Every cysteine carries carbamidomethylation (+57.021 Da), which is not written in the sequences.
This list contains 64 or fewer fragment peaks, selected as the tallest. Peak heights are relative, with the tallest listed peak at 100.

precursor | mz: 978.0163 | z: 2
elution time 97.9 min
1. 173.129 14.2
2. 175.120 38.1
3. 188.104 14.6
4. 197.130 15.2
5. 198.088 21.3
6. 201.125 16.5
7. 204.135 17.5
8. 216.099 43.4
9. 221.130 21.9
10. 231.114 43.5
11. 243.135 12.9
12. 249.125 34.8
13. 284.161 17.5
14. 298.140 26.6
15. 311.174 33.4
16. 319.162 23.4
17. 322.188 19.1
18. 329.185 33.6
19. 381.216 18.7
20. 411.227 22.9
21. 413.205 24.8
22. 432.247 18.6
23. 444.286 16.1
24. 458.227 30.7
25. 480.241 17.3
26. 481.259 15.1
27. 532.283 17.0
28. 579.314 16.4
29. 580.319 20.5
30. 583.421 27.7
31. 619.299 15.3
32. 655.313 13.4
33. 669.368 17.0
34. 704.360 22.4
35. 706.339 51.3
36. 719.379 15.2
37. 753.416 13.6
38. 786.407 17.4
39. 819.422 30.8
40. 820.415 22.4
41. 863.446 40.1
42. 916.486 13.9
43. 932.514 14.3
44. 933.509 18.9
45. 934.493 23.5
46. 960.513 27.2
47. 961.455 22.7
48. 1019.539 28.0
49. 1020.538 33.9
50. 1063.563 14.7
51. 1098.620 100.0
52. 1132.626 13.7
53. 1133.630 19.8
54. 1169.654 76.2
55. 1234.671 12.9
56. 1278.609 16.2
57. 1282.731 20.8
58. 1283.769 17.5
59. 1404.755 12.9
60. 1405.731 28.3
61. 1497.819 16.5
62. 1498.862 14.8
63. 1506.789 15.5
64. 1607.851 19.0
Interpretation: NTIESQIAPALLSAEAQAK [more likely than not]
Observed mass: 1954.018 Da
Assignments:
1. 173.129 14.2 <unassigned>
2. 175.120 38.1 <unassigned>
3. 188.104 14.6 <a(2)>
4. 197.130 15.2 <unassigned>
5. 198.088 21.3 <b(2)-H2O>
6. 201.125 16.5 <y(2)-NH3>
7. 204.135 17.5 <unassigned>
8. 216.099 43.4 <b(2)>
9. 221.130 21.9 <unassigned>
10. 231.114 43.5 <unassigned>
11. 243.135 12.9 <unassigned>
12. 249.125 34.8 <unassigned>
13. 284.161 17.5 <unassigned>
14. 298.140 26.6 <unassigned>
15. 311.174 33.4 <b(3)-H2O>
16. 319.162 23.4 <unassigned>
17. 322.188 19.1 <unassigned>
18. 329.185 33.6 <b(3)>
19. 381.216 18.7 <unassigned>
20. 411.227 22.9 <unassigned>
21. 413.205 24.8 <unassigned>
22. 432.247 18.6 <unassigned>
23. 444.286 16.1 <unassigned>
24. 458.227 30.7 <b(4)>
25. 480.241 17.3 <unassigned>
26. 481.259 15.1 <unassigned>
27. 532.283 17.0 <unassigned>
28. 579.314 16.4 <unassigned>
29. 580.319 20.5 <unassigned>
30. 583.421 27.7 <unassigned>
31. 619.299 15.3 <unassigned>
32. 655.313 13.4 <b(6)-H2O>
33. 669.368 17.0 <unassigned>
34. 704.360 22.4 <y(7)>
35. 706.339 51.3 <unassigned>
36. 719.379 15.2 <unassigned>
37. 753.416 13.6 <unassigned>
38. 786.407 17.4 <b(7)>
39. 819.422 30.8 <unassigned>
40. 820.415 22.4 <unassigned>
41. 863.446 40.1 <unassigned>
42. 916.486 13.9 <unassigned>
43. 932.514 14.3 <unassigned>
44. 933.509 18.9 <unassigned>
45. 934.493 23.5 <unassigned>
46. 960.513 27.2 <unassigned>
47. 961.455 22.7 <unassigned>
48. 1019.539 28.0 <unassigned>
49. 1020.538 33.9 <unassigned>
50. 1063.563 14.7 <unassigned>
51. 1098.620 100.0 <y(11)>
52. 1132.626 13.7 <unassigned>
53. 1133.630 19.8 <unassigned>
54. 1169.654 76.2 <y(12)>
55. 1234.671 12.9 <b(12)-NH3>
56. 1278.609 16.2 <unassigned>
57. 1282.731 20.8 <y(13)>
58. 1283.769 17.5 <unassigned>
59. 1404.755 12.9 <unassigned>
60. 1405.731 28.3 <unassigned>
61. 1497.819 16.5 <y(15)>
62. 1498.862 14.8 <unassigned>
63. 1506.789 15.5 <unassigned>
64. 1607.851 19.0 <unassigned>

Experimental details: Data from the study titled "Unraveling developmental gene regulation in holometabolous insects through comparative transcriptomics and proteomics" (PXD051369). Organism: Bombyx mori. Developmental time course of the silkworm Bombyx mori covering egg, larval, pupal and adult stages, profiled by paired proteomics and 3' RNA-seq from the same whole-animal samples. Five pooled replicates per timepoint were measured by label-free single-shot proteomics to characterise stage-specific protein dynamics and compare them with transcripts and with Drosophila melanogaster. Sample conditions: material: whole animal; time: pupa, day 3 post-pupation; stage: pupa. The digesting enzyme was trypsin. The mass spectrometer used was Orbitrap Exploris 480, with HCD as the fragmentation method.